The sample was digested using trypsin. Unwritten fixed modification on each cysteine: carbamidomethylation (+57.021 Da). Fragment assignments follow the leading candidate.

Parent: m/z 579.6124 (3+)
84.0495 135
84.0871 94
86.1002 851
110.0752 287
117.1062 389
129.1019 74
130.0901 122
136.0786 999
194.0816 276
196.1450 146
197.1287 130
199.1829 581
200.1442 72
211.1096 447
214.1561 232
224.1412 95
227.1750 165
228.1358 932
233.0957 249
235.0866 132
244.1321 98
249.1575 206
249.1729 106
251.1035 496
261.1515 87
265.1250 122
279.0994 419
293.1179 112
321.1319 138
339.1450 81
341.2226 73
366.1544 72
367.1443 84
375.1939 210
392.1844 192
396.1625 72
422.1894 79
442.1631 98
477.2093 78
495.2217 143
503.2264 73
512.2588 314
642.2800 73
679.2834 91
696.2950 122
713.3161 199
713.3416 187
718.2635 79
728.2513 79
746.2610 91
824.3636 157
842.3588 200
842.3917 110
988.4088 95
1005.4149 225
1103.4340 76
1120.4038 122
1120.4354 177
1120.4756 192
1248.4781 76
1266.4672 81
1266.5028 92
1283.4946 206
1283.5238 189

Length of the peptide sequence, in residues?
The peptide has 14 residues.

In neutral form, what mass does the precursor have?
A neutral mass of 1735.815 Da follows from (m/z − 1.00728) × 3.

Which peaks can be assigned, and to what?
[(261.1515, "y2 +NK"), (375.1939, "y3 +N"), (512.2588, "y4 +H"), (713.3416, "y6 +SN"), (842.3588, "y7 +E"), (1005.4149, "y8 +Y"), (503.2264, "y8++"), (1120.4756, "y9 +D"), (1283.5238, "y10 +Y"), (642.2800, "y10++"), (228.1358, "b2 +VQ"), (341.2226, "b3 +I"), (129.1019, "y1-H2O"), (130.0901, "y1-NH3"), (244.1321, "y2-NH3"), (495.2217, "y4-NH3"), (696.2950, "y6-NH3"), (824.3636, "y7-H2O"), (988.4088, "y8-NH3"), (1103.4340, "y9-NH3"), (1266.5028, "y10-NH3"), (211.1096, "b2-NH3"), (200.1442, "a2"), (199.1829, "int. II-CO"), (227.1750, "int. II"), (251.1035, "int. YD-CO"), (279.0994, "int. YD"), (293.1179, "int. YE"), (321.1319, "int. SNH-H2O"), (339.1450, "int. SNH"), (366.1544, "int. NHN"), (392.1844, "int. IYD"), (442.1631, "int. YDY"), (136.0786, "immonium Y")]

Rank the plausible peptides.
VQIIYDYESNHNNK - 99%

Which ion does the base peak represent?
m/z: 136.0786 | Ion: immonium Y | Description: the immonium ion of tyrosine

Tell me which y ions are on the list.
y2, y3, y4, y6, y7, y8, y9 and y10.

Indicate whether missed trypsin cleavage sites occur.
No site was missed.

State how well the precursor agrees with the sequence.
Since the calculated m/z is 579.6128, the error works out to -0.7 ppm.